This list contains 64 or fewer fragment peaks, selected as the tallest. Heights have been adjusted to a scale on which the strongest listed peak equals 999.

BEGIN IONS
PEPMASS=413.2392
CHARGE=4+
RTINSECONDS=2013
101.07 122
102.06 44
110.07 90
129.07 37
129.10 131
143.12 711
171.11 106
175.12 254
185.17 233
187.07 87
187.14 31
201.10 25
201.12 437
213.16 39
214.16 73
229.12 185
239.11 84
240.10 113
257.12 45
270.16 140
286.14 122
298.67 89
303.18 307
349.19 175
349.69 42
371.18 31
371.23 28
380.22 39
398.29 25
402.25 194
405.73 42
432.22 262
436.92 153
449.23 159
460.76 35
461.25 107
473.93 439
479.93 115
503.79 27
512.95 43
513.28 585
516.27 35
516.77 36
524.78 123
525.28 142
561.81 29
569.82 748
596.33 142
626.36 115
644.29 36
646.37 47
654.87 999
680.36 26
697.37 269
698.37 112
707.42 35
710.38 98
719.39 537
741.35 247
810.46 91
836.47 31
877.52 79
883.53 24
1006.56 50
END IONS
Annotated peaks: {"175.12": "y1", "303.18": "y2", "432.22": "y3", "644.29": "y5", "741.35": "y6", "371.18": "y6++", "449.23": "y7++", "513.28": "y8++", "569.82": "y9++", "380.22": "y9+++", "626.36": "y10++", "654.87": "y11++", "436.92": "y11+++", "719.39": "y12++", "479.93": "y12+++", "512.95": "y13+++", "213.16": "b2", "646.37": "y11-NH3++", "710.38": "y12-H2O++", "185.17": "a2", "143.12": "GI-CO internal", "171.11": "GI internal", "187.07": "EG internal", "201.12": "VE-CO internal", "229.12": "VE internal", "286.14": "VEG internal", "398.29": "LKR internal", "101.07": "immonium Q", "102.06": "immonium E"}
Match: IVEGILKRPPDEQR 99%
Mods: none
Formula: C72H124N22O22
Calculated monoisotopic mass: 1648.9261 Da
Bonds covered: 12 of 13
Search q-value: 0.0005
Protein match: Elongin-B (ELOB, Q15370)
Position in protein: 30-43
Protein's organism: Homo sapiens
Precursor neutral mass: 1648.928 Da

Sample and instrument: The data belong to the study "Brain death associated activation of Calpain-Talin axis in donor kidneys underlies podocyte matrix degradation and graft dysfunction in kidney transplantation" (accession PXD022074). Taxon: Homo sapiens. Experimental condition: run type: fraction series; material: kidney cortex biopsy, pooled; fraction: gel slice 22. The protein sample was treated with trypsin for digestion. Run on Q Exactive HF.